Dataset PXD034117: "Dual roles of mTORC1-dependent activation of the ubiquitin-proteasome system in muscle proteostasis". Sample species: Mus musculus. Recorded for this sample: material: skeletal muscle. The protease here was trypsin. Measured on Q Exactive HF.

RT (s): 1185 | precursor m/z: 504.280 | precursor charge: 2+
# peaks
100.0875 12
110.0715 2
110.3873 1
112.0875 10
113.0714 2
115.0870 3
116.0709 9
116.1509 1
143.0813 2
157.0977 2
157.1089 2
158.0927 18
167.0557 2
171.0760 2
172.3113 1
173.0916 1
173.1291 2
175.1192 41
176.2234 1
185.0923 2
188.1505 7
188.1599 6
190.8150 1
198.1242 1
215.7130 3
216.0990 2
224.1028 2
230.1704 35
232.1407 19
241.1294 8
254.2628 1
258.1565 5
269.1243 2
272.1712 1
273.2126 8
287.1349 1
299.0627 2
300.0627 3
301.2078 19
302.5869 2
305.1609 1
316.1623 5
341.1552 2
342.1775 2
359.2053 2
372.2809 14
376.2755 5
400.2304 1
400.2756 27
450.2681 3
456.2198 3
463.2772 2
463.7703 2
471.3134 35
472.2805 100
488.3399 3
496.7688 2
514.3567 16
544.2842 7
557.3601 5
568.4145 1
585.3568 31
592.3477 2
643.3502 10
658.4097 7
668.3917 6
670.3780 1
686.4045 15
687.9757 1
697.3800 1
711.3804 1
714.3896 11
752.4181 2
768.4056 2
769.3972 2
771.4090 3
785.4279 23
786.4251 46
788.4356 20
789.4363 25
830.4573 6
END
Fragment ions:
mz,ion
175.1192,y1+ +R
269.1243,y4++ +NTM[Oxidation]
301.2078,b1+ +[TMT6plex]-A
400.2756,b2+ +V
471.3134,b3+ +A
585.3568,b4+ +N
686.4045,b5+ +T
157.1089,y1-H2O+
158.0927,y1-NH3+
258.1565,y2-CH4SO+
359.2053,y3-CH4SO+
544.2842,y5-CH4SO+
643.3502,y6-CH4SO+
668.3917,b5-H2O+
273.2126,a1+
372.2809,a2+
557.3601,a4+
658.4097,a5+
472.2805,precursor-CH4SO++
287.1349,int. ANT
112.0875,immonium R-NH3
230.1704,cleaved tag
Possible identities:
  [TMT6plex]-AVANTM[Oxidation]R (98%)
Elemental formula: C38[13C]4H75N12[15N]O13S
Calculated monoisotopic mass: 1006.5433 Da
Matched intensity: 57%
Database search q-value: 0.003
Protein match: T-complex protein 1 subunit epsilon (Cct5, P80316)
Neutral mass: 1006.545 Da